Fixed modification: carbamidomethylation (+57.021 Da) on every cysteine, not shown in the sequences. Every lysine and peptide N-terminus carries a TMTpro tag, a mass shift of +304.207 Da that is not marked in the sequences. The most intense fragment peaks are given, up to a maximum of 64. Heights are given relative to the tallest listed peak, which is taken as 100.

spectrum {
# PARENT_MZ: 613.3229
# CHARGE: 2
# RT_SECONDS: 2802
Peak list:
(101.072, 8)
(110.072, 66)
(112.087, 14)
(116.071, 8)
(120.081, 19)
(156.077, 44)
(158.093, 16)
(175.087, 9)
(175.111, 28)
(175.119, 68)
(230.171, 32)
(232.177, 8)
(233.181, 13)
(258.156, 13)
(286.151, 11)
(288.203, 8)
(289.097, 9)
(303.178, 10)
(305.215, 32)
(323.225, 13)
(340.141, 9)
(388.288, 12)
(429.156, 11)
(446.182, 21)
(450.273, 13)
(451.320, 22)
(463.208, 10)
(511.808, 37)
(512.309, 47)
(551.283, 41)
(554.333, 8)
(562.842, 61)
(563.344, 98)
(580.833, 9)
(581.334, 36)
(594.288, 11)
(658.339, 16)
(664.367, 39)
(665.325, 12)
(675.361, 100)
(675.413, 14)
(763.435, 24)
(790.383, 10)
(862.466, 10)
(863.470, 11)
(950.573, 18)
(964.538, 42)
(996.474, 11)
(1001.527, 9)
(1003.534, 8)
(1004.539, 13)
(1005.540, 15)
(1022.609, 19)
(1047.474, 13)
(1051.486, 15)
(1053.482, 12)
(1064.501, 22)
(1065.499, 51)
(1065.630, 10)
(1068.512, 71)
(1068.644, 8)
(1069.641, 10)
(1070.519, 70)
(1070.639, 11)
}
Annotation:
mz,ion
175.119,y1
303.178,y2
463.208,y3
675.361,y5
790.383,y6
551.283,b2
664.367,b3
763.435,b4
158.093,y1-NH3
286.151,y2-NH3
446.182,y3-NH3
658.339,y5-NH3
101.072,immonium Q
112.087,immonium R-NH3
305.215,tag ion
Ranking: {"MDLVCQR": 0.99}
Chemical formula: C44[13C]7H89N13[15N]2O15S2; Matched intensity: 27%; Cleavages seen: 6 of 6; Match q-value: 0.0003; Taxon: Homo sapiens; Measured neutral mass: 1224.631 Da; Order not shown by the fragments: none

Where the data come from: Conditions of this sample: organism: Homo sapiens; influenza A virus; strain: A549; material: cells; fraction: F13. The peptides come from proteins digested with trypsin. Fragmentation | HCD.